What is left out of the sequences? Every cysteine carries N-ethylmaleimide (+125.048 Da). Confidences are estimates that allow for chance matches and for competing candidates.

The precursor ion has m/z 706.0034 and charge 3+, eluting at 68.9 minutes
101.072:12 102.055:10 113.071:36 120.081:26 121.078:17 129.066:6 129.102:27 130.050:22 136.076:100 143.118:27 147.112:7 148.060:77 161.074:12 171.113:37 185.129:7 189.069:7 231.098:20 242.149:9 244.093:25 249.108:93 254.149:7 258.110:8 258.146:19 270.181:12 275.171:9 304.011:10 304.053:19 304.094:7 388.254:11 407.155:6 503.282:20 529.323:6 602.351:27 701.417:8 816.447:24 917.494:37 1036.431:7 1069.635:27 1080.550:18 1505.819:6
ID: GMDQYAEQLYTDVVDLQK
Estimated confidence: firm, 99%
Modified residues: none | Mass error: +2.5 ppm | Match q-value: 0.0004 | Stretches of unproven order: G1-M2, Q4-L9
Peak assignments:
  101.07 imm(Q)
  102.06 imm(E)
  129.10 y1-H2O
  136.08 imm(Y)
  147.11 y1
  161.07 a2
  189.07 b2
  258.15 y2-NH3
  275.17 y2
  304.09 b3
  388.25 y3
  407.16 int. DQY
  503.28 y4
  602.35 y5
  701.42 y6
  816.45 y7
  917.49 y8
  1036.43 b9
  1080.55 y9

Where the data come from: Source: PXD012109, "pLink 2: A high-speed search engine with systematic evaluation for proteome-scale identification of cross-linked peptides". The sample is from Escherichia coli. Digestion protease: trypsin. Instrument and fragmentation method: Q Exactive, HCD.